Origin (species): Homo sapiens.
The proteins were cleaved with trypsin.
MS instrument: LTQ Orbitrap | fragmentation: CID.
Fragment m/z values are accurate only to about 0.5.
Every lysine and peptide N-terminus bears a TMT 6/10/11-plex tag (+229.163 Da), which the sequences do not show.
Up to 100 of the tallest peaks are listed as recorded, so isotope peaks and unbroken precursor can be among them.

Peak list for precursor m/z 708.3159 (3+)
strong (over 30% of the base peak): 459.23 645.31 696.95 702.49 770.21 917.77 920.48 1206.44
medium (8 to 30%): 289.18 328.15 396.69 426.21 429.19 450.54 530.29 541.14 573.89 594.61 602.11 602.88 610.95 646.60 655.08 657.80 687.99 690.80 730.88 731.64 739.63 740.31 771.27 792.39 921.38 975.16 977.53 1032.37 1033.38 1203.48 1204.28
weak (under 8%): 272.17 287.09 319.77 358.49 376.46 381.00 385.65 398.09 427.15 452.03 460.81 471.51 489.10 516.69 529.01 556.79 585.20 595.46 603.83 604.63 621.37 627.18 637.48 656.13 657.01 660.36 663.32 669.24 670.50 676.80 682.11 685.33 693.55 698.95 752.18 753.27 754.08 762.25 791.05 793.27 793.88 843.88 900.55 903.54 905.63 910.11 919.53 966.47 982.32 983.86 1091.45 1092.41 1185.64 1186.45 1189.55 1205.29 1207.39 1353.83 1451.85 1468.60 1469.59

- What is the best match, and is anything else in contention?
  1. QATDFQGNDFDNDHNR, 0.99

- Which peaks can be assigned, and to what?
  289.18: y2+ | 328.15: y5++ | 385.65: y6++ | 396.69: b5++ | 426.21: y3+ | 427.15: y3+ isotope | 429.19: b2+ | 459.23: y7++ | 516.69: y8++ | 530.29: b3+ | 541.14: y4+ | 573.89: y9++ | 602.11: y10++ | 645.31: b4+ | 702.49: parent-H2O+++ | 730.88: y12-H2O++ | 739.63: y12++ | 753.27: y6-NH3+ | 770.21: y6+ | 771.27: y6+ isotope | 792.39: b5+ | 793.27: b5+ isotope | 917.77: b14++ | 920.48: b6+ | 921.38: b6+ isotope | 975.16: b15++ | 977.53: b7+ | 1032.37: y8+ | 1033.38: y8+ isotope | 1091.45: b8+ | 1186.45: y10-NH3+ | 1189.55: b9-NH3+ | 1203.48: y10+ | 1204.28: y10+ isotope | 1206.44: b9+ | 1207.39: b9+ isotope | 1468.60: b11+

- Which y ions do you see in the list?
  y2, y3, y4, y5, y6, y7, y8, y9, y10 and y12.